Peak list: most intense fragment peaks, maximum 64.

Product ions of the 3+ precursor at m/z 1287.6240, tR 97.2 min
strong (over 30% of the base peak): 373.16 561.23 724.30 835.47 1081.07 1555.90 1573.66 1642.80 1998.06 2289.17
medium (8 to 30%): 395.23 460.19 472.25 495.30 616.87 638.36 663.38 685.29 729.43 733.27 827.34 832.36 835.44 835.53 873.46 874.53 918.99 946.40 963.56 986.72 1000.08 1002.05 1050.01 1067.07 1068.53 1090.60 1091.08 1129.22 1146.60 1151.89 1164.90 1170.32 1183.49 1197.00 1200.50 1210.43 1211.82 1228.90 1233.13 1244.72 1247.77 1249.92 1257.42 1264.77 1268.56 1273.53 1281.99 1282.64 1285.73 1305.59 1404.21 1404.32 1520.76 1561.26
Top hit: (pyro)-QVLAVNNLKPAVINVYDYYQPSDAFETTYTSPC(cam)P [90%]
Mods: cyclisation to pyroglutamate on the N-terminus and carbamidomethylation on C33; Chemical formula: C176H258N40O56S; Mass error: +5.5 ppm; Precursor neutral mass: 3859.850 Da; Stretches of unproven order: Q1-A4, V5-L8, P10-N14, V15-Y18, P21-D23, A24-T28, P32-P34
Peak assignments: 2289.17 = b20, 373.16 = y3, 1998.06 = b18, 835.47 = b8, 724.30 = y6, 1081.07 = b19++, 561.23 = y5, 460.19 = y4, 1273.53 = y11, 963.56 = b9, 395.23 = b4, 729.43 = b14++

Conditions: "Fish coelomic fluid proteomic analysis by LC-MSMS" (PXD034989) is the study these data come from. Digestion was done with trypsin. Measurements were performed with timsTOF Pro as the instrument.